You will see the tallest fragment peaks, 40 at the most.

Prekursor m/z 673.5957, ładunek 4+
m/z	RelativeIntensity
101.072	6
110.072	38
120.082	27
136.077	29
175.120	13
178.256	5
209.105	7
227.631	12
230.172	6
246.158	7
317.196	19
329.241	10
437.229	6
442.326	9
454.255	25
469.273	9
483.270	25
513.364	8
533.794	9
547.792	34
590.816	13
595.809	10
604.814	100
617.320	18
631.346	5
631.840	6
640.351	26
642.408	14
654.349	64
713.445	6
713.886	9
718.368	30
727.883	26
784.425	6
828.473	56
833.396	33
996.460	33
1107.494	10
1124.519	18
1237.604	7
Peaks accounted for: 175.120 y1, 246.158 y2, 317.196 y3, 454.255 y4, 227.631 y4++, 617.320 y5, 718.368 y6, 833.396 y7, 996.460 y8, 1124.519 y9, 1237.604 y10, 329.241 b1, 442.326 b2, 513.364 b3, 642.408 b4, 713.445 b5, 828.473 b6, 483.270 b7++, 547.792 b8++, 604.814 b9++, 654.349 b10++, 727.883 b11++, 784.425 b12++, 437.229 y4-NH3, 1107.494 y9-NH3, 595.809 b9-H2O++, 209.105 internal HA, 101.072 imm Q, 110.072 imm H, 120.082 imm F, 136.077 imm Y, 230.172 intact tag
Candidate peptides: {"[TMT6plex]-VIAEADHENVFLQYDTYHAAR": "99%"}
Modifications: a TMT 6/10/11-plex tag on the N-terminus
Molecular formula: C118[13C]4H180N31[15N]O37
Calculated monoisotopic mass: 2690.3292 Da
Precursor error: +9.1 ppm
Explained intensity: 90%
Cleavages seen: 20 of 20
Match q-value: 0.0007
Source protein: Hydroxypyruvate isomerase (Dhaf_1174, B8G117)
Species: Desulfitobacterium hafniense
Measured neutral mass: 2690.354 Da

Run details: Species: Desulfitobacterium hafniense DCB-2. Conditions of this sample: strain: DCB-2; material: cells; extract: OFF-Gel peptide fraction; fraction: 03. Protease used: trypsin. Peptides were fragmented with HCD and the spectra were recorded on Orbitrap Fusion Lumos.